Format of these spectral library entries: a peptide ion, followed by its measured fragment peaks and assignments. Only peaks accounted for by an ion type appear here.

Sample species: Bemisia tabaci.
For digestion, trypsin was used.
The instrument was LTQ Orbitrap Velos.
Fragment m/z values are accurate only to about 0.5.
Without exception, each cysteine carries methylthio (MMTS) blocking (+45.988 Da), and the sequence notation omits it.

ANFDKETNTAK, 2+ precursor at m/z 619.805
BEGIN PEAKS
448.3/68 b4
518.4/97 y9-H2O++
527.4/432 y9++
534.2/166 y5
558.3/44 b5-H2O
584.4/277 y10++
611.1/999 precursor-H2O++
645.4/39 y6-H2O
663.3/274 y6
664.3/93 y6 isotope
705.2/85 b6
791.4/261 y7
792.4/85 y7 isotope
906.3/222 y8
907.4/86 y8 isotope
1004.3/46 b9-NH3
1021.3/43 b9
1053.4/106 y9
1054.3/61 y9 isotope
1074.3/46 b10-H2O
1092.3/74 b10
1093.5/46 b10 isotope
END PEAKS
Chance of being right: 0.99

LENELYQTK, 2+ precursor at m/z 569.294
BEGIN PEAKS
215.1/120 a2
243.2/183 b2
248.2/50 y2
376.5/113 y3
448.4/93 y7++
468.3/64 b4-H2O
469.3/68 b4-NH3
486.3/115 b4
539.2/476 y4
540.2/106 y4 isotope
560.4/829 precursor-H2O++
582.3/42 b5-NH3
599.3/133 b5
652.4/323 y5
653.5/58 y5 isotope
745.4/44 b6-NH3
762.3/69 b6
781.3/146 y6
873.3/39 b7-NH3
878.4/43 y7-NH3
890.4/67 b7
895.3/999 y7
896.3/203 y7 isotope
END PEAKS
Chance of being right: 0.99

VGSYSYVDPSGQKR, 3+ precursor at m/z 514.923
BEGIN PEAKS
337.0/706 y6++
394.4/47 y7++
407.4/63 b4
443.9/138 y8++
525.4/202 y9++
556.7/174 b11++
568.9/644 y10++
650.5/320 y11++
672.4/125 y6
673.4/32 y6 isotope
694.0/999 y12++
722.5/913 y13++
871.3/70 b8
872.4/44 b8 isotope
END PEAKS
Chance of being right: 0.99

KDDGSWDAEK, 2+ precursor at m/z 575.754
BEGIN PEAKS
226.1/34 b2-H2O
244.2/34 b2
359.4/115 y6-H2O++ or b3
462.3/53 y4
485.1/30 b5-H2O
567.0/999 precursor-H2O++
567.7/351 precursor-NH3++
648.2/64 y5
649.4/17 y5 isotope
689.3/17 b6
735.4/45 y6
786.3/35 b7-H2O
787.2/40 b7-NH3
788.2/22 b7-NH3 isotope
792.3/293 y7
793.3/91 y7 isotope
804.2/318 b7
805.2/92 b7 isotope
875.3/62 b8
876.3/33 b8 isotope
907.3/233 y8
908.4/83 y8 isotope
986.3/33 b9-H2O
987.3/40 b9-NH3
1004.2/173 b9
1005.3/111 b9 isotope
1022.2/539 y9
1023.2/279 y9 isotope
END PEAKS
Chance of being right: 0.99

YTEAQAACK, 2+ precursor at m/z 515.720
BEGIN PEAKS
237.2/166 a2
247.2/49 b2-H2O
265.2/215 b2
465.1/51 b4
506.9/983 precursor-H2O++
549.2/31 y5-NH3
566.2/97 y5
593.2/37 b5
637.2/271 y6
638.3/54 y6 isotope
664.4/33 b6
735.3/37 b7
748.2/24 y7-H2O
749.3/65 y7-NH3
766.3/999 y7
767.3/201 y7 isotope
867.3/116 y8 or b8-NH3
884.3/27 b8
END PEAKS
Chance of being right: 0.99